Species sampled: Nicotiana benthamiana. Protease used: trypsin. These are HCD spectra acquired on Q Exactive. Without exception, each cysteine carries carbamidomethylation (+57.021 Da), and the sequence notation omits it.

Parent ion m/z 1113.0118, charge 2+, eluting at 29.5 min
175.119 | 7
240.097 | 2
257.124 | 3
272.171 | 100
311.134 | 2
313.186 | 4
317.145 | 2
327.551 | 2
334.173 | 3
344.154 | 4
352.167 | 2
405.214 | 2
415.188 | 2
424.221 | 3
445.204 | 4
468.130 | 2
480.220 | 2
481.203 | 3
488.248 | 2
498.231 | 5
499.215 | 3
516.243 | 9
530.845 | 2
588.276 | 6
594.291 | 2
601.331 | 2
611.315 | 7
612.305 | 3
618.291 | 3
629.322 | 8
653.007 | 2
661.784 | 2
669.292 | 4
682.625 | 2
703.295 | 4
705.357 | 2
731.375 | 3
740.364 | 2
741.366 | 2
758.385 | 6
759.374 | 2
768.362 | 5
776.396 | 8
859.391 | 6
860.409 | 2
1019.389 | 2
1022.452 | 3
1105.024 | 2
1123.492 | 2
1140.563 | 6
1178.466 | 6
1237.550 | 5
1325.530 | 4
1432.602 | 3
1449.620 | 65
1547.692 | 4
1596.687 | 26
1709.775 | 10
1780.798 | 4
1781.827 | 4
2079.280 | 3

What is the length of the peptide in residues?
Residue count: 21.

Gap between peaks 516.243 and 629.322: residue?
The spacing of 113.079 matches leucine or isoleucine (L/I), whose residue mass is 113.084.

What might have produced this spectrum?
TSQQALFPDNTYGVDSGGDPR
P(correct): 99%

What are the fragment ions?
y1	175.119
int(QQ)	257.124
y2	272.171
int(QAL)	313.186
b3	317.145
int(SQQ)	344.154
b4	445.204
a5	488.248
b5-H2O	498.231
b5-NH3	499.215
b5	516.243
y6	588.276
a6	601.331
b6-H2O	611.315
b6-NH3	612.305
b6	629.322
y7	703.295
b7-H2O	758.385
b7-NH3	759.374
b7	776.396
y9	859.391
y10	1022.452
y11	1123.492
y12	1237.550
y14-NH3	1432.602
y14	1449.620
y15	1596.687
y16	1709.775
y17	1780.798
b17	1781.827